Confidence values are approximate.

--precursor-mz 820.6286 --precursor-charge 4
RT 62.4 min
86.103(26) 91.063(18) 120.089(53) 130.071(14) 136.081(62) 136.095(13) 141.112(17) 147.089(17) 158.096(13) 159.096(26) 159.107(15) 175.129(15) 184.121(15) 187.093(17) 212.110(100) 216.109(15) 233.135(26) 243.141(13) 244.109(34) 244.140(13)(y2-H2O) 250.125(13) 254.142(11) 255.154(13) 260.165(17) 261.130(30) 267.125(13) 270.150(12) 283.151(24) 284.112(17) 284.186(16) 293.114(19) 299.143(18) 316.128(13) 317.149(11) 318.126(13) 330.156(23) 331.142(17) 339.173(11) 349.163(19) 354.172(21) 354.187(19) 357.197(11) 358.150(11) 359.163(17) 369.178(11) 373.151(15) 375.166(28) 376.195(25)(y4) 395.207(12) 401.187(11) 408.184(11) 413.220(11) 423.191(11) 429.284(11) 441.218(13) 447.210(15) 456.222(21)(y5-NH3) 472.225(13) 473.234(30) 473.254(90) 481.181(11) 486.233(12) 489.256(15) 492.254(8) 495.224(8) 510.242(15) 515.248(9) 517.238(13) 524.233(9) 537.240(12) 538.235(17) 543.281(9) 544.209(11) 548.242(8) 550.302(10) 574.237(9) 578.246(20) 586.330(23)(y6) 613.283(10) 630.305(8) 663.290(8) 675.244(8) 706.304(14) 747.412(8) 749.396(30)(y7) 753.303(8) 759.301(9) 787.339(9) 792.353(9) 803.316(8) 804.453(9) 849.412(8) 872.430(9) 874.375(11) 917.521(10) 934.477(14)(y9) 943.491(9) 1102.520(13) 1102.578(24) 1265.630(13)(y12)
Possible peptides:
  GLGWEYMGEWNGLFPNYYPANAYLPGGSR, weak, 45%
  GIGWEYMGEWNGLFPNYYPANAYLPGGSR, weak, 45%
Neutral mass: 3278.485 Da

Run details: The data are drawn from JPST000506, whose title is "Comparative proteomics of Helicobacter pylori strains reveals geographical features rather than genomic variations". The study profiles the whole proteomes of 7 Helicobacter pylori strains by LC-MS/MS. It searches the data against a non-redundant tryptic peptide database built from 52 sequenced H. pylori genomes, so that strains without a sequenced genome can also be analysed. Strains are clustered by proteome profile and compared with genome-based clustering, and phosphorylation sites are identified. Conditions of this sample: organism: Helicobacter pylori. Digestion was done with trypsin.